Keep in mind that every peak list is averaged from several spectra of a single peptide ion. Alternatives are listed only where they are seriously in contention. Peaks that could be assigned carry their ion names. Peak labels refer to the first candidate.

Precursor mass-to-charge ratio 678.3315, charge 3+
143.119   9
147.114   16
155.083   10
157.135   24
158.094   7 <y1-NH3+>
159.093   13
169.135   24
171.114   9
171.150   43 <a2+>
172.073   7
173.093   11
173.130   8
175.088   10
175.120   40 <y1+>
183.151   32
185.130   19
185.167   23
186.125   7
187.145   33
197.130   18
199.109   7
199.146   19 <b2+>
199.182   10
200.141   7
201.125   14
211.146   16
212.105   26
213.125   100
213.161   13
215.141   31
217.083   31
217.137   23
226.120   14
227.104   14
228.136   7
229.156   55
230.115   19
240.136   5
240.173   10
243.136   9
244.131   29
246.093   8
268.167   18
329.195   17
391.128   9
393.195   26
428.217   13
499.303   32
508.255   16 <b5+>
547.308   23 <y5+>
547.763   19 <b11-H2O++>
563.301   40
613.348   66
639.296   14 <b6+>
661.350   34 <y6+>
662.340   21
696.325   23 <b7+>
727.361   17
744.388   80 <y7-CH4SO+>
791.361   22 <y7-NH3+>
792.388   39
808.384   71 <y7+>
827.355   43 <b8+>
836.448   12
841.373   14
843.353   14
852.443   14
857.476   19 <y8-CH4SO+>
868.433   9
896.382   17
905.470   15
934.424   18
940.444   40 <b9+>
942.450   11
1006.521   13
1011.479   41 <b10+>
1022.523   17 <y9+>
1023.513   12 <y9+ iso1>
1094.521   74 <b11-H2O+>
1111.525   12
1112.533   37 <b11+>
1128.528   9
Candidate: VVGDHMGMLATIM[Oxidation]NGLAMR (60%); else VVGDHMGMLATIMNGLAM[Oxidation]R (35%)
The fragments leave the site open.

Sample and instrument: Species: Escherichia coli. Fragment ions were generated by HCD.